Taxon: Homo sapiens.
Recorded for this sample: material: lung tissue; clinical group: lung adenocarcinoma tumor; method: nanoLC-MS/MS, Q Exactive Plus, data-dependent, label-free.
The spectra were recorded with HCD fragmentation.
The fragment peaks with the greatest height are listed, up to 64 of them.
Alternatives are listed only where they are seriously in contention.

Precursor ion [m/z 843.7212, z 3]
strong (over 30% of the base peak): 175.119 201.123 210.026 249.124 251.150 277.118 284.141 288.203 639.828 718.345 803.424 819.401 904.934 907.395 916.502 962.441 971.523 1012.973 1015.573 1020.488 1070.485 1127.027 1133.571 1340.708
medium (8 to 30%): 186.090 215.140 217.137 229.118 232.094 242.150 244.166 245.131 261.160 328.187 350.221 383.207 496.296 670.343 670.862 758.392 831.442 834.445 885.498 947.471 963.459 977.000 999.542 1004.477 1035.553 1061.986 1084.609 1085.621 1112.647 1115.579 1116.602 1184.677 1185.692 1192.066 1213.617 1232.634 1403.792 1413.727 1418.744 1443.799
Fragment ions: y1 +R at 175.119; y2 +L at 288.203; y8 at 1035.553; y10^2 +QD at 639.828; y13^2 +PFD at 819.401; y15^2 +GN at 904.934; y16^2 +D at 962.441; y17^2 +T at 1012.973; y18^2 +D at 1070.485; y19^2 +L at 1127.027; b2 +FE at 277.118; y9-NH3 at 1133.571; a2 at 249.124; int. LD-CO at 201.123; int. LD at 229.118; int. PF at 245.131
Proposed peptides:
1) FELDTDGNPFDQDIYGREELR | 99%
Modifications: none; Chemical formula: C110H161N29O40; Calculated monoisotopic mass: 2528.1456 Da; Precursor error: -1.5 ppm; Explained intensity: 44%; Backbone bonds with an ion: 10 of 20; Species: Homo sapiens; Observed mass: 2528.142 Da